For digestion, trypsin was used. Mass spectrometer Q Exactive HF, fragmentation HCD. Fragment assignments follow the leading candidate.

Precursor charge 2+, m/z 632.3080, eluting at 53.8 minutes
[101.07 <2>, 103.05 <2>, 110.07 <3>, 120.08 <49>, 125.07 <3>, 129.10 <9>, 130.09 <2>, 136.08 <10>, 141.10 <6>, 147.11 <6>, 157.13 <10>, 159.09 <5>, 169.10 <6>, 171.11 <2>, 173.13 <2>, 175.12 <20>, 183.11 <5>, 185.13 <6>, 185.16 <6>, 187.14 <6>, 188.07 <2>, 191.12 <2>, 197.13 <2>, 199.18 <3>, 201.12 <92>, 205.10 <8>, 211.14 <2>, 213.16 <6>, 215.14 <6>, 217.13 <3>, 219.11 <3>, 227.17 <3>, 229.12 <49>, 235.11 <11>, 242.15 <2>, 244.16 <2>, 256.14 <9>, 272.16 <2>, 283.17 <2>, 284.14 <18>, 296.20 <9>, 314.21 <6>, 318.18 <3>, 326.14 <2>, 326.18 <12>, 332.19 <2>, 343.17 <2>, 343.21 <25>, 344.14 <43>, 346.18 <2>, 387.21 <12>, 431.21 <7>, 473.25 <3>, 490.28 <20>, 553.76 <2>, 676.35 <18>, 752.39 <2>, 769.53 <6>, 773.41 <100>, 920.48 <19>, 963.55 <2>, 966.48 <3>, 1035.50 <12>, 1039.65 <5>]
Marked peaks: 175.12 (y1), 343.21 (y3), 490.28 (y4), 676.35 (y5), 773.41 (y6), 387.21 (y6++), 920.48 (y7), 1035.50 (y8), 229.12 (b2), 344.14 (b3), 326.18 (y3-NH3), 473.25 (y4-NH3), 326.14 (b3-H2O), 201.12 (a2), 141.10 (internal-PA-CO), 169.10 (internal-PA), 256.14 (internal-PW-CO), 284.14 (internal-PW), 431.21 (internal-FPW), 120.08 (imm. F), 159.09 (imm. W)
Peptide call: DLDFPWFPAR
P(correct): 0.99
Modifications: none
Molecular formula: C62H82N14O15
Precursor mass error: -5.5 ppm
Bonds covered: 7 of 9
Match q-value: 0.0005